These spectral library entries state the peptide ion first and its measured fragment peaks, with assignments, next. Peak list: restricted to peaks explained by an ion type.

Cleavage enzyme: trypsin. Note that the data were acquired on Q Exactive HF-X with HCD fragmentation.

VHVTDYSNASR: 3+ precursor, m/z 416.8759
110.073	17	Imm-H
136.078	100	Imm-Y
175.122	33	y1+
237.138	35	b2+
262.154	13	y2+
333.193	31	y3+
336.208	19	b3+
430.211	14	y4-NH3+
447.237	42	y4+
517.241	14	y5-NH3+
534.271	29	y5+
552.286	39	b5+
715.352	9	b6+
Match confidence: confident

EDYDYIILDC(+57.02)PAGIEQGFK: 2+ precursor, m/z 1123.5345
136.078	51	Imm-Y
279.101	31	DY internal
351.207	19	y3+
392.188	18	DYI internal
394.128	20	DYD internal
479.269	22	y4+
505.167	41	b4-H2O+
523.174	43	b4+
608.313	38	y5+
658.244	27	a5+
668.227	24	b5-H2O+
686.239	58	b5+
778.421	24	y7+
799.325	53	b6+
912.418	24	b7+
946.512	75	y9+
1106.545	69	y10+
1221.575	82	y11+
1334.661	100	y12+
1447.739	73	y13+
Match confidence: confident

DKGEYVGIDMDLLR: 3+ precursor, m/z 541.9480
104.055	10	Imm-M
136.078	18	Imm-Y
143.120	30	GI-CO internal
171.115	12	GI internal
175.122	23	y1+
199.183	7	LL-CO internal
201.126	6	ID-CO internal
219.083	15	DM-CO internal
227.178	6	LL internal
229.121	9	ID internal
244.131	5	b2+
247.078	7	DM internal
286.144	10	GID internal
288.207	11	y2+
350.139	8	GEY internal
362.106	7	DMD internal
401.292	33	y3+
430.199	10	b4+
516.321	53	y4+
565.269	5	a5+
575.254	5	b5-H2O+
593.264	30	b5+
647.364	41	y5+
692.334	12	b6+
721.365	6	a7+
731.345	7	b7-H2O+
749.357	43	b7+
762.392	100	y6+
875.478	8	y7+
932.500	26	y8+
977.471	8	b9+
Match confidence: confident